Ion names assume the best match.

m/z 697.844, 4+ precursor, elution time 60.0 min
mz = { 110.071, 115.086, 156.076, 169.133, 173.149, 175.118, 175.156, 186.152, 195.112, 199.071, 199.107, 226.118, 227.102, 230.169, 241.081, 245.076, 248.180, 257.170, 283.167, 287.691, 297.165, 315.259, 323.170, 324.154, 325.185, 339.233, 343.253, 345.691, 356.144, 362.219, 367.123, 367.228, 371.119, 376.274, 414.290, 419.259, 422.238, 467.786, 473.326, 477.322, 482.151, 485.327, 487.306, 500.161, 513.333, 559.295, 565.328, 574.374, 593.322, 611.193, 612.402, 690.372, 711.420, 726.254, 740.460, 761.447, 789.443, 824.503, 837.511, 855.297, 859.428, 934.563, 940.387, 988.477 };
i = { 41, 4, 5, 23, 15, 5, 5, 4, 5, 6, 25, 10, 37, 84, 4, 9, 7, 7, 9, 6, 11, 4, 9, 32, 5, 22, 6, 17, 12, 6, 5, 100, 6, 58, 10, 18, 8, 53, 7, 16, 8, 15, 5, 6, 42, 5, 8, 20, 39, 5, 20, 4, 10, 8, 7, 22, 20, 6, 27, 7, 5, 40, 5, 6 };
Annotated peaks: y1 = 376.27; y2 = 513.33; y2²⁺ = 257.17; y3 = 612.40; y4 = 740.46; y5 = 837.51; y5²⁺ = 419.26; y6 = 934.56; y6²⁺ = 467.79; b1 = 367.23; b3 = 593.32; b3²⁺ = 297.17; b4 = 690.37; b4²⁺ = 345.69; b5 = 789.44; y4-NH3²⁺ = 362.22; a1 = 339.23; a3 = 565.33; a5 = 761.45; int PP = 195.11; int PE-CO = 199.11; int PQ = 226.12; int PE = 227.10; int ED = 245.08; int PPQ = 323.17; int PEP = 324.15; int PQV = 325.19; int PEE = 356.14; int PPQV = 422.24; int PPQVH = 559.30; immonium H = 110.07; whole tag = 230.17
Suggested sequence: [+229.1629]-HPEPVPEEGS[+79.9663]EDELPPQVHK[+229.1629] (prob. 99%)
Mods: a TMT 6/10/11-plex tag on the N-terminus, phosphorylation on S10 and a TMT 6/10/11-plex tag on K20
Intensity explained: 76%
Backbone bonds with an ion: 10 of 19
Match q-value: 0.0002
From protein: Autophagy-related protein 9A (ATG9A, Q7Z3C6)
Neutral mass: 2787.347 Da
Order not shown by the fragments: P2-E3, P6-L14

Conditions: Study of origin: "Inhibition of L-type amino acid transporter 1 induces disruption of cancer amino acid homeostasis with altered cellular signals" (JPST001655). Source species: Homo sapiens. Experimental condition: material: biliary tract cancer cells; strain: KKU-100; time: 15 min; extract: Fe(III)-IMAC phosphopeptide enrichment. The peptides result from digestion with trypsin. Measurements were performed with Q Exactive as the instrument.